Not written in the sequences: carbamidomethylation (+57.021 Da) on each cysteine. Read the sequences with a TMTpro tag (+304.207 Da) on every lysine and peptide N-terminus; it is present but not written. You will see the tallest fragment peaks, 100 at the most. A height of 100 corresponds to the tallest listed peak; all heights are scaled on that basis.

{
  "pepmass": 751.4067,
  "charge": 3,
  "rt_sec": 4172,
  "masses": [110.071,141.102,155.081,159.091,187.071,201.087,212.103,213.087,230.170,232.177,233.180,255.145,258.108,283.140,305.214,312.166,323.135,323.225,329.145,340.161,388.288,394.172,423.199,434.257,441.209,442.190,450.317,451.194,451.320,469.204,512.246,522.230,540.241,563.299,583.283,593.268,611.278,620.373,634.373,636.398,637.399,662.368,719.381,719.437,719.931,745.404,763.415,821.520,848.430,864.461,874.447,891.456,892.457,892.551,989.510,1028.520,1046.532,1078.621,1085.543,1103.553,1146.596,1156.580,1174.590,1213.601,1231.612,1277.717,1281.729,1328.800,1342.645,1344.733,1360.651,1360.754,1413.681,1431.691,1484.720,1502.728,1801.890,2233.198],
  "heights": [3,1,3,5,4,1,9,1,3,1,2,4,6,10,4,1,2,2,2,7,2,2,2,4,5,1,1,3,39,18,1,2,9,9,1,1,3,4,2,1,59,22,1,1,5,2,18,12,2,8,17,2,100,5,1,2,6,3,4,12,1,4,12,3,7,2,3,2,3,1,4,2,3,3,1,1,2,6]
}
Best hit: EEVTEPGGAGEAALWK
Match probability: 99%
PTMs: only the fixed ones
Molecular formula: C88[13C]14H160N20[15N]4O32
Precursor mass error: +0.1 ppm
Share of listed intensity explained: 84%
Cleavages seen: 15 of 15
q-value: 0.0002
Order taken from the database: none
What each peak is: 451.320 -> y1 +K, 637.399 -> y2 +W, 821.520 -> y4 +AL, 892.551 -> y5 +A, 1078.621 -> y7 +GE, 1360.754 -> y11, 745.404 -> y12^2 +E, 434.257 -> b1 +E, 563.299 -> b2 +E, 662.368 -> b3 +V, 763.415 -> b4 +T, 892.457 -> b5 +E, 989.510 -> b6 +P, 1046.532 -> b7 +G, 1103.553 -> b8 +G, 1174.590 -> b9 +A, 1231.612 -> b10 +G, 1360.651 -> b11 +E, 1431.691 -> b12 +A, 1502.728 -> b13 +A, 1801.890 -> b15 +LW, 620.373 -> y2-NH3, 874.447 -> b5-H2O, 1028.520 -> b7-H2O, 1085.543 -> b8-H2O, 1156.580 -> b9-H2O, 1213.601 -> b10-H2O, 1342.645 -> b11-H2O, 1413.681 -> b12-H2O, 1484.720 -> b13-H2O, 634.373 -> a3, 864.461 -> a5, 1146.596 -> a9, 155.081 -> PG internal, 187.071 -> GE internal, 201.087 -> EA internal, 212.103 -> PGG internal, 258.108 -> AGE internal, 283.140 -> PGGA internal, 329.145 -> AGEA internal, 340.161 -> PGGAG internal, 469.204 -> PGGAGE internal, 159.091 -> Imm-W, 305.214 -> cleaved tag

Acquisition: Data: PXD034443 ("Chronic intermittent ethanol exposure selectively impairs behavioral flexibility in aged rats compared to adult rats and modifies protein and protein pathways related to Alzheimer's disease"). This one is from Rattus norvegicus. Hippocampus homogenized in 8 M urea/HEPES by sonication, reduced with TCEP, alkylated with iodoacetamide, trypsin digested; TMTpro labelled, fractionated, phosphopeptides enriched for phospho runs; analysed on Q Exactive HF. Experimental condition: material: hippocampus; time: aged (70 weeks old at start); tmt mix: ethanol gavage and water gavage rats; fraction: 16. Proteins were cut into peptides with trypsin. Recorded on Q Exactive HF.